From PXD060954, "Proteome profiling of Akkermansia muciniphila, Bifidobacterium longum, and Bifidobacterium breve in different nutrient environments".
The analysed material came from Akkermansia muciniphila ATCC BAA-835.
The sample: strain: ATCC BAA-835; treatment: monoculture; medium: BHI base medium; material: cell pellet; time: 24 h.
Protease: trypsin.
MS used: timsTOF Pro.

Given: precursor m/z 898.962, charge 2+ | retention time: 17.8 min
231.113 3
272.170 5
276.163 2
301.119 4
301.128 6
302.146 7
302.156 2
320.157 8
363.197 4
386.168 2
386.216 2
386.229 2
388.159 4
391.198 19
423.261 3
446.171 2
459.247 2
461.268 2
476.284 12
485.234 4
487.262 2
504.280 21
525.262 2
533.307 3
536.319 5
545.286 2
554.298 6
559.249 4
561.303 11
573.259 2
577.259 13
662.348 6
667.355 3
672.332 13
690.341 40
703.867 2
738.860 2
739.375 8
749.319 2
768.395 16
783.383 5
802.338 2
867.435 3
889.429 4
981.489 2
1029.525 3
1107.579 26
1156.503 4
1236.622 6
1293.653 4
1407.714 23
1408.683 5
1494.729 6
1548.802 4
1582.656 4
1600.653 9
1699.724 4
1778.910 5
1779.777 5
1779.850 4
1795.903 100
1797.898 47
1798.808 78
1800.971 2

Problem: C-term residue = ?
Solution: The residue is arginine (R).

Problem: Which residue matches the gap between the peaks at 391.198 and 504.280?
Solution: Peak-to-peak difference 113.082; matches leucine or isoleucine (L/I), residue mass 113.084.

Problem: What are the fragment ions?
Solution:
| m/z | ion |
|---|---|
| 231.113 | b2-H2O |
| 272.170 | y2 |
| 302.146 | b3-H2O |
| 320.157 | b3 |
| 386.216 | y3 |
| 391.198 | b4 |
| 476.284 | a5 |
| 504.280 | b5 |
| 533.307 | a6 |
| 545.286 | y10-H2O^2+ |
| 554.298 | y10^2+ |
| 561.303 | b6 |
| 662.348 | a7 |
| 672.332 | b7-H2O |
| 690.341 | b7 |
| 703.867 | y13^2+ |
| 739.375 | y14^2+ |
| 768.395 | y7 |
| 1029.525 | b10 |
| 1107.579 | y10 |
| 1236.622 | y11 |
| 1293.653 | y12 |
| 1548.802 | y15 |

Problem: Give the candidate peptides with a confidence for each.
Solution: FTAAIGEPIEPDAVNPR
Conf.: 99%
Apparently also in the isolation window: NWSPETVEGGSVEYLK (2+), giving b2 301.128, b3 388.159, y3 423.261, y9 981.489, y14 1494.729